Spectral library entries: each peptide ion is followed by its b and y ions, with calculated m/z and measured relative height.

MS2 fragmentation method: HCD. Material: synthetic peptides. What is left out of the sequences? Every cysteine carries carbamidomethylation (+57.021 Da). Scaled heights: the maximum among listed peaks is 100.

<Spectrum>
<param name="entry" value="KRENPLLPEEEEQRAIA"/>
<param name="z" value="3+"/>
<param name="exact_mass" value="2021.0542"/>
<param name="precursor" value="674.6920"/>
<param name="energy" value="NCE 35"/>
<mass>203.139 264.648 285.203 313.174 369.716 426.259 430.277 528.289 558.336 586.283 625.342 687.378 738.426 816.421 851.510 874.950 910.469 945.464 1074.506 1171.559 1206.648 1284.643</mass>
<i>2 2 2 27 59 17 5 22 20 18 7 17 36 25 62 4 2 40 25 100 2 7</i>
<annotation>"y2" "b4²⁺" "b2" "b5²⁺" "b6²⁺" "b7²⁺" "y4" "b4" "y5" "y10²⁺" "b5" "y6" "b6" "y7" "b7" "b14²⁺" "b15²⁺" "y8" "y9" "y10" "b10" "y11"</annotation>
</Spectrum>

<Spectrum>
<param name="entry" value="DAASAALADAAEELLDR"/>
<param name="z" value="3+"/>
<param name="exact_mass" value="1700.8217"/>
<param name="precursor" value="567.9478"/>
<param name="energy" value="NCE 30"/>
<mass>175.119 187.071 258.108 290.146 345.140 403.230 416.178 487.215 516.314 600.299 645.357 671.336 774.399 786.363 845.436 857.400 916.473 1031.500 1102.537</mass>
<i>36 82 35 39 9 41 9 37 62 25 73 20 100 25 59 20 29 41 36</i>
<annotation>"y1" "b2" "b3" "y2" "b4" "y3" "b5" "b6" "y4" "b7" "y5" "b8" "y6" "b9" "y7" "b10" "y8" "y9" "y10"</annotation>
</Spectrum>

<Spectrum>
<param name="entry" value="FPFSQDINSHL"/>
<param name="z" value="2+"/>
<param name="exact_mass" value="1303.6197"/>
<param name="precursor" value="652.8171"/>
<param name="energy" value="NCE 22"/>
<mass>245.128 269.161 392.197 530.757 579.283 583.320 587.270 698.347 722.314 913.437 1060.506</mass>
<i>24 12 15 28 100 11 90 16 19 30 39</i>
<annotation>"b2" "y2" "b3" "y9²⁺" "y10²⁺" "y5" "b10²⁺" "y6" "b6" "y8" "y9"</annotation>
</Spectrum>

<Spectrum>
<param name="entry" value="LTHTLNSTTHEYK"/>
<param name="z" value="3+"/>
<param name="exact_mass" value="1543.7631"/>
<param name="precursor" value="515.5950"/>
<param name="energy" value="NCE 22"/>
<mass>147.113 215.139 288.642 310.176 339.166 352.198 384.206 389.690 433.206 439.219 453.246 490.228 546.770 553.783 566.330 576.278 597.293 618.304 665.823 677.325 680.373 699.836 716.347 767.405 778.373 865.405 979.448 1092.532</mass>
<i>7 27 4 34 7 9 3 5 10 5 5 9 13 7 4 11 45 60 100 26 6 20 27 3 4 6 3 3</i>
<annotation>"y1" "b2" "y4²⁺" "y2" "y5²⁺" "b3" "b7²⁺" "y6²⁺" "y7²⁺" "y3" "b4" "y8²⁺" "y9²⁺" "b10²⁺" "b5" "y4" "y10²⁺" "b11²⁺" "y11²⁺" "y5" "b6" "b12²⁺" "y12²⁺" "b7" "y6" "y7" "y8" "y9"</annotation>
</Spectrum>

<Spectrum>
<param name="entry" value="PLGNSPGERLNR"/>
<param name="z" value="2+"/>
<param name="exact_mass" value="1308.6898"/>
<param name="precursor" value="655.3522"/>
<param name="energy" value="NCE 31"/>
<mass>175.119 211.144 268.166 382.208 402.246 421.236 464.752 469.241 550.284 558.347 606.826 623.315 752.357 841.464 1099.560 1135.585</mass>
<i>100 43 30 17 20 37 19 11 52 39 77 11 12 47 16 71</i>
<annotation>"y1" "b2" "b3" "b4" "y3" "y7²⁺" "y8²⁺" "b5" "y10²⁺" "y4" "y11²⁺" "b7" "b8" "y7" "y10" "b11"</annotation>
</Spectrum>

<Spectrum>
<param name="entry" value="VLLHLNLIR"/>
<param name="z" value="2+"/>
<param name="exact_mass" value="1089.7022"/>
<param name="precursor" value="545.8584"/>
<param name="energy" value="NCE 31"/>
<mass>175.119 213.160 288.203 326.244 383.240 401.287 439.782 463.303 496.324 515.330 576.387 628.414 690.430 765.473 803.514 878.557 916.598 991.641</mass>
<i>13 42 3 3 100 4 62 11 26 29 4 63 2 58 4 41 1 3</i>
<annotation>"y1" "b2" "y2" "b3" "y6²⁺" "y3" "y7²⁺" "b4" "y8²⁺" "y4" "b5" "y5" "b6" "y6" "b7" "y7" "b8" "y8"</annotation>
</Spectrum>

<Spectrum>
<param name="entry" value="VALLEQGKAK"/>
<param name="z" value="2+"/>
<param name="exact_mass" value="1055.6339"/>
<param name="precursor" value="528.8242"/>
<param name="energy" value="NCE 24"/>
<mass>147.113 171.113 218.150 284.197 330.687 346.245 387.229 397.281 403.266 443.771 479.290 526.324 531.325 654.382 660.367 711.404 773.452 839.499 886.536 910.536 957.573</mass>
<i>9 41 9 40 1 2 8 10 10 100 51 6 20 4 60 2 60 4 45 10 10</i>
<annotation>"y1" "b2" "y2" "b3" "y6²⁺" "y3" "y7²⁺" "b4" "y4" "y8²⁺" "y9²⁺" "b5" "y5" "b6" "y6" "b7" "y7" "b8" "y8" "b9" "y9"</annotation>
</Spectrum>

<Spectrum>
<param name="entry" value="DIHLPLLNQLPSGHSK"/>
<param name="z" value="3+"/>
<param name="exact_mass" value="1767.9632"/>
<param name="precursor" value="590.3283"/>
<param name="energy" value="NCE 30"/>
<mass>147.113 229.118 234.145 306.659 345.203 366.177 371.204 401.745 428.225 458.766 479.261 515.257 522.795 576.314 612.310 645.862 689.398 725.394 802.482 853.453 916.525 967.496 1044.584 1157.668</mass>
<i>6 1 2 18 1 13 1 3 3 10 20 6 10 4 100 4 26 13 18 3 9 4 18 1</i>
<annotation>"y1" "b2" "y2" "y6²⁺" "b6²⁺" "b3" "y3" "b7²⁺" "y4" "b8²⁺" "b4" "y5" "b9²⁺" "b5" "y6" "y12²⁺" "b6" "y7" "b7" "y8" "b8" "y9" "b9" "b10"</annotation>
</Spectrum>